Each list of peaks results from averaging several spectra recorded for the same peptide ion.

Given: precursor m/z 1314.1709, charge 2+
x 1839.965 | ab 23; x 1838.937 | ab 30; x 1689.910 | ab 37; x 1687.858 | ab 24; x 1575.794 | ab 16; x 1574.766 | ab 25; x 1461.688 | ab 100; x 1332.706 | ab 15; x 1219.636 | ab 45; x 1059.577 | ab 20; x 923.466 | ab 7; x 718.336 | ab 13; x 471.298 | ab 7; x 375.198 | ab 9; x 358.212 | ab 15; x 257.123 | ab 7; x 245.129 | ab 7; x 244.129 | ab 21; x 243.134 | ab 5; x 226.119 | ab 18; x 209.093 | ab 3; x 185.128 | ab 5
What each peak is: 375.198 = y3 +EAR, 718.336 = y6 +EVD, 1461.688 = y13, 1574.766 = y14 +L, 1687.858 = y15 +L, 257.123 = b3 +ANA, 923.466 = b10-NH3, 226.119 = internal AAT-H2O, 244.129 = internal AAT, 245.129 = internal AAT isotope, 1575.794 = y14 isotope
Peptide: ANAATGNLNILLPMVTSLDEVDEAR (0.90)
Molecular formula: C111H187N31O40S; Calculated monoisotopic mass: 2626.3272 Da; Explained intensity: 54%; Cleavages seen: 6 of 24; Organism: Escherichia coli; Order not fixed by the main ion series: A1-A3, A4-I10, P13-D19, E20-D22, E23-R25

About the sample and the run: Origin (species): Escherichia coli. Dissociation method: HCD.